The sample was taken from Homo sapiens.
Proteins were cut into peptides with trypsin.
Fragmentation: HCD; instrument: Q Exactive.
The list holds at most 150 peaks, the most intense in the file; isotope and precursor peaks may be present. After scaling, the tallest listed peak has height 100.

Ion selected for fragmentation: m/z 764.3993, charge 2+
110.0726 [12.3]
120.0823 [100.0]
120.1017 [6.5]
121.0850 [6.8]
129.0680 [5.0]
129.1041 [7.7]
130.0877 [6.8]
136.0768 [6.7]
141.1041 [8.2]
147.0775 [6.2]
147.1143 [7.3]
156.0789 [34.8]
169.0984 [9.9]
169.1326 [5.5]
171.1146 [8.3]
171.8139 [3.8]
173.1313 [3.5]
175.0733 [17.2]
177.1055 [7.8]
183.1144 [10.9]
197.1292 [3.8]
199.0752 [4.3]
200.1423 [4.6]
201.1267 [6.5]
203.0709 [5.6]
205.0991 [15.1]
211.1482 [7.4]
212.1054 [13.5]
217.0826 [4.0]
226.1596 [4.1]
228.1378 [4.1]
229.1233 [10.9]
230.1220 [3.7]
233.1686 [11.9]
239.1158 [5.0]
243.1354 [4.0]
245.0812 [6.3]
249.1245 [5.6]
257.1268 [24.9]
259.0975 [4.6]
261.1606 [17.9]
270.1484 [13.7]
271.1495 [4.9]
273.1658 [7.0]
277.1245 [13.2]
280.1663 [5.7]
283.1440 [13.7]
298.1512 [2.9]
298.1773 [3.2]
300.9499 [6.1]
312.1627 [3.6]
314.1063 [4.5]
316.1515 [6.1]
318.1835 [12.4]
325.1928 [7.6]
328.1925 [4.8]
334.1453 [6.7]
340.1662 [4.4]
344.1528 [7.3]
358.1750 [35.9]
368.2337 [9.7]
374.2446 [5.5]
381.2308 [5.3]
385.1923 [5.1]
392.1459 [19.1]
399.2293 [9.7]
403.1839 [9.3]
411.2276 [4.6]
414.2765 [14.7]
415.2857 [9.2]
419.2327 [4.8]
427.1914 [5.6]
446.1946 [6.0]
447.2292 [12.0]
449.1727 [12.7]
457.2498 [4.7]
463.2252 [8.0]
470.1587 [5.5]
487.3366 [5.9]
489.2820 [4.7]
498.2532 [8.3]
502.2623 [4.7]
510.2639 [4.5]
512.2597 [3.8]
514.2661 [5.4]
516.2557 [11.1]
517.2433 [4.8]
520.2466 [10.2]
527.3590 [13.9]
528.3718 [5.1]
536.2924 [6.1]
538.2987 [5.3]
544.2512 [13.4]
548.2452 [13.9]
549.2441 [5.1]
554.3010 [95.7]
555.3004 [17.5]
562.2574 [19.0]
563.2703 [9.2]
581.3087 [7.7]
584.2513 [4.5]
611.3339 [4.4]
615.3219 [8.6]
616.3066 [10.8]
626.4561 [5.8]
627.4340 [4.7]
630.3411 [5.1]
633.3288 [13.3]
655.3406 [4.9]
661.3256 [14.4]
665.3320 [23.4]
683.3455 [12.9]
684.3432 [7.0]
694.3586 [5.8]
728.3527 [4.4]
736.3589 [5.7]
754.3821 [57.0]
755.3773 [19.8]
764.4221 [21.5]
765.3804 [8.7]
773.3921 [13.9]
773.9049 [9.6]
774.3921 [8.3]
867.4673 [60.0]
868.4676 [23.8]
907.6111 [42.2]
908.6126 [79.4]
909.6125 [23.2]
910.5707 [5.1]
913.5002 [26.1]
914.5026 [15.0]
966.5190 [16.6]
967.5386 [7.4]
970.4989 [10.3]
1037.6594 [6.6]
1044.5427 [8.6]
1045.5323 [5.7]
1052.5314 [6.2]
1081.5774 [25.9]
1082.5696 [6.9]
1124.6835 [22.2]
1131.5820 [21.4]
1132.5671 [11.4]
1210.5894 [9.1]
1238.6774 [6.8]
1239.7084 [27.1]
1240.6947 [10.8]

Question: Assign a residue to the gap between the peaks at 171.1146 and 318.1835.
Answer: The observed gap, 147.0689, agrees with the residue mass of phenylalanine (F), 147.0684.

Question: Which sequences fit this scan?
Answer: LGFEDVIAEPVTTH, 0.99

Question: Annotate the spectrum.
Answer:
156.08 y1
257.13 y2
358.18 y3
457.25 y4
554.30 y5
683.35 y6
754.38 y7
867.47 y8
1081.58 y10
171.11 b2
318.18 b3
447.23 b4
562.26 b5
661.33 b6
239.12 y2-H2O
340.17 y3-H2O
536.29 y5-H2O
665.33 y6-H2O
544.25 b5-H2O
419.23 a4
633.33 a6
280.17 internal-PVT-H2O
298.18 internal-PVT
328.19 internal-DVI
334.15 internal-GFE
399.23 internal-DVIA
411.23 internal-IAEP
449.17 internal-GFED
110.07 immonium H
120.08 immonium F
121.09 immonium F 13C
555.30 y5 13C
684.34 y6 13C
868.47 y8 13C

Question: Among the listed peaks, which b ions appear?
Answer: b2, b3, b4, b5 and b6.